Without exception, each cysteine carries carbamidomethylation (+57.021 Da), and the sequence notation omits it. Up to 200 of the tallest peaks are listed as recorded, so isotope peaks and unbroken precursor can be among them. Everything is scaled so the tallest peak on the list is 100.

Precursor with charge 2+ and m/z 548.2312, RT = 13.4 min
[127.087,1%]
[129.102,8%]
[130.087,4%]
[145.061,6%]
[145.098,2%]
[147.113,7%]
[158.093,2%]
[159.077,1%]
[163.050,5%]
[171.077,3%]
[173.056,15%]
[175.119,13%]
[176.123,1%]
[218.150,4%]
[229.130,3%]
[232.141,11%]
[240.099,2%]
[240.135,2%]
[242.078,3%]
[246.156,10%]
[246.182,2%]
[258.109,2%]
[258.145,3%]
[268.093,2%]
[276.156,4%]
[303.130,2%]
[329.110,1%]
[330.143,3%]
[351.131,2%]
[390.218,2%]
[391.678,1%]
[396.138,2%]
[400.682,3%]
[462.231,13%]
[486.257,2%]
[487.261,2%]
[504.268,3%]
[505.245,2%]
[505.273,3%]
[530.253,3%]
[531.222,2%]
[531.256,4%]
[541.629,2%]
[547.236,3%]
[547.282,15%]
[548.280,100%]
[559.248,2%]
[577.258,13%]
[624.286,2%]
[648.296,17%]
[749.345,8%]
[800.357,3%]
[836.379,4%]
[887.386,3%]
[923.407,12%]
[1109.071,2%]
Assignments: 175.119 y1; 246.156 y2; 462.231 y4; 577.258 y5; 648.296 y6; 749.345 y7; 836.379 y8; 923.407 y9; 173.056 b1; 158.093 y1-NH3; 229.130 y2-NH3; 559.248 y5-H2O; 242.078 b2-H2O; 329.110 b3-H2O; 145.061 a1; 176.123 y1 iso1
Sequence: [Carbamyl]-ESSTADSEAR
Match probability: 99%
Mods: carbamylation on the N-terminus; Elemental formula: C40H66N14O22; Calculated monoisotopic mass: 1094.4476 Da; Precursor mass error: +0.2 ppm; Explained intensity: 35%; Order not shown by the fragments: S7-E8

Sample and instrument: The sample under study is from Homo sapiens. Recorded for this sample: clinical group: histologically normal; time: adult; material: CD4+ T cells; extract: basic reversed-phase peptide fractionation; method: basic reversed-phase fractionation, LTQ Orbitrap Elite; fraction: 21. Enzyme: trypsin. Fragmentation by HCD.